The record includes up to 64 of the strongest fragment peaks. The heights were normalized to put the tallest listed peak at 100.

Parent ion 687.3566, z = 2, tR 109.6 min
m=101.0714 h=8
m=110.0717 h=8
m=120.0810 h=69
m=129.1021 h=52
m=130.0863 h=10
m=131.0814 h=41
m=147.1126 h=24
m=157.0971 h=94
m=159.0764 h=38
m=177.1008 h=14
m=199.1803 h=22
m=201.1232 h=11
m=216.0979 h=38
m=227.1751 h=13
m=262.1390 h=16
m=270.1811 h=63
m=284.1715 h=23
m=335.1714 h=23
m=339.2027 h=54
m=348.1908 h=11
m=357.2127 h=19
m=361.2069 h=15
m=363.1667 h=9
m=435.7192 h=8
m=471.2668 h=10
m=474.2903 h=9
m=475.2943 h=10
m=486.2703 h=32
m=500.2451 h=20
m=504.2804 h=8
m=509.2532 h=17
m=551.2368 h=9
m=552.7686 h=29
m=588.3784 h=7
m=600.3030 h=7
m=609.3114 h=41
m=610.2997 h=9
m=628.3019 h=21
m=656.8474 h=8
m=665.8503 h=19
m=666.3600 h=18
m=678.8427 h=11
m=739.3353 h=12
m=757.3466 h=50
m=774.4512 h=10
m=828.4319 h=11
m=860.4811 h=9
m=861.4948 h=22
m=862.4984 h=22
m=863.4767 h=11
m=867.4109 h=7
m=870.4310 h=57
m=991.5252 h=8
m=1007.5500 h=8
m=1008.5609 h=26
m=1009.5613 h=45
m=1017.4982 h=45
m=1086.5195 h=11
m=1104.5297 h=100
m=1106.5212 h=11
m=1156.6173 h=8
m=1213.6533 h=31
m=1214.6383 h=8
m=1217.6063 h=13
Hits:
#1 [Carbamyl]-LLSFLEQSEHK 99%
Mods: carbamylation on the N-terminus | Elemental formula: C61H96N16O20 | Theoretical neutral mass: 1372.6987 Da | Error: -0.0 ppm | Matched intensity: 65% | Source protein: BRCA1-A complex subunit RAP80 (UIMC1, Q96RL1) | Position in protein: 625-635 | Protein's organism: Homo sapiens | Measured neutral mass: 1372.699 Da | Order not fixed by the main ion series: S8-E9
What each peak is:
m=101.0714 h=8 imm. Q
m=110.0717 h=8 imm. H
m=120.0810 h=69 imm. F
m=129.1021 h=52 a1
m=130.0863 h=10 y1-NH3
m=131.0814 h=41 unknown
m=147.1126 h=24 y1
m=157.0971 h=94 b1
m=159.0764 h=38 unknown
m=177.1008 h=14 unknown
m=199.1803 h=22 unknown
m=201.1232 h=11 int LS
m=216.0979 h=38 int QS
m=227.1751 h=13 unknown
m=262.1390 h=16 unknown
m=270.1811 h=63 b2
m=284.1715 h=23 y2
m=335.1714 h=23 unknown
m=339.2027 h=54 b3-H2O
m=348.1908 h=11 int LSF
m=357.2127 h=19 b3
m=361.2069 h=15 unknown
m=363.1667 h=9 unknown
m=435.7192 h=8 y7^2+
m=471.2668 h=10 unknown
m=474.2903 h=9 unknown
m=475.2943 h=10 unknown
m=486.2703 h=32 b4-H2O
m=500.2451 h=20 y4
m=504.2804 h=8 b4
m=509.2532 h=17 y8^2+
m=551.2368 h=9 unknown
m=552.7686 h=29 y9^2+
m=588.3784 h=7 unknown
m=600.3030 h=7 y10-H2O^2+
m=609.3114 h=41 y10^2+
m=610.2997 h=9 y5-H2O
m=628.3019 h=21 y5
m=656.8474 h=8 unknown
m=665.8503 h=19 unknown
m=666.3600 h=18 unknown
m=678.8427 h=11 precursor-NH3^2+
m=739.3353 h=12 y6-H2O
m=757.3466 h=50 y6
m=774.4512 h=10 unknown
m=828.4319 h=11 unknown
m=860.4811 h=9 unknown
m=861.4948 h=22 unknown
m=862.4984 h=22 unknown
m=863.4767 h=11 unknown
m=867.4109 h=7 unknown
m=870.4310 h=57 y7
m=991.5252 h=8 unknown
m=1007.5500 h=8 unknown
m=1008.5609 h=26 unknown
m=1009.5613 h=45 unknown
m=1017.4982 h=45 y8
m=1086.5195 h=11 y9-H2O
m=1104.5297 h=100 y9
m=1106.5212 h=11 unknown
m=1156.6173 h=8 unknown
m=1213.6533 h=31 unknown
m=1214.6383 h=8 unknown
m=1217.6063 h=13 y10

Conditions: The origin of the sample is Homo sapiens. Recorded for this sample: strain: U2OS; treatment: hydroxyurea; time: 2 h; extract: His10-SUMO-2 conjugate purification (denaturing). The protein sample was treated with trypsin for digestion. Fragmented using HCD.